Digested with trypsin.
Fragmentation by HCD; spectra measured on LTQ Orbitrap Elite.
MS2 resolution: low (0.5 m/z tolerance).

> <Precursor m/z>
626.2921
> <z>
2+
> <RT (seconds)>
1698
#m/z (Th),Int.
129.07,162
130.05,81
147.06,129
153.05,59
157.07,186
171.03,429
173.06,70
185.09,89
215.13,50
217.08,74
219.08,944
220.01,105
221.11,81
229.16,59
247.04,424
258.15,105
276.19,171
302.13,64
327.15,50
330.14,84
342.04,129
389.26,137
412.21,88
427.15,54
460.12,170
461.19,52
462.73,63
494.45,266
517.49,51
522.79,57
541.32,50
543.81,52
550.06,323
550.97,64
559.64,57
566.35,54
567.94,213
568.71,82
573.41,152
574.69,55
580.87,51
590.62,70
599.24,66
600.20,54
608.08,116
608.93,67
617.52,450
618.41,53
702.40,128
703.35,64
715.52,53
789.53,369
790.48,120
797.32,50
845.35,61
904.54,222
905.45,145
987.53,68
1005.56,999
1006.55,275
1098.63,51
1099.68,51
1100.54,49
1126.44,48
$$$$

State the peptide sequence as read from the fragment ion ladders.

The precursor appears at m/z 626.2921 with charge 2+; its neutral mass is 1250.570 Da.

The y series is read from the C-terminus and starts from water plus a proton (19.018):
y1 147.06: +128.04 = K/Q
y2 276.19: +129.13 = E
y3 389.26: +113.07 = L/I
y4 460.12: +70.86 = A
y5 573.41: +113.29 = L/I
y6 702.40: +128.99 = E
y7 789.53: +87.13 = S
y8 904.54: +115.01 = D
y9 1005.56: +101.02 = T
Final y -> MH+: 246.02 = a gap that may be D + M, or F + V, or M(+15.99) + V (this step gives no order)

Series: b; read from: N-terminus; start: a proton (1.007):
b2 247.04: +246.03 = a gap that may be D + M, or F + V, or M(+15.99) + V (this step gives no order)
b? 550.06: +303.02 = a gap that may be F + R, or M(+15.99) + R (this step gives no order)

The steps fix {246.03}TDSELALE(K/Q), where a mass stands for residues that they leave open. Any L could be I.

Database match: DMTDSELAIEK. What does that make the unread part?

246.03 = DM (calculated 246.067)
Calculated mass 1250.570 Da; observed 1250.570 Da.

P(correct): 0.99
Explained peaks:
147.06  y1
276.19  y2
389.26  y3
460.12  y4
573.41  y5
702.40  y6
789.53  y7
904.54  y8
1005.56  y9
247.04  b2
550.06  b5
129.07  y1-H2O
258.15  y2-H2O
987.53  y9-H2O
494.45  y9-H2O++
229.16  b2-H2O
330.14  b3-H2O
845.35  b8-H2O
219.08  a2
617.52  prec-H2O++
461.19  y4 iso1
550.97  b5 iso1
703.35  y6 iso1
790.48  y7 iso1
905.45  y8 iso1
1006.55  y9 iso1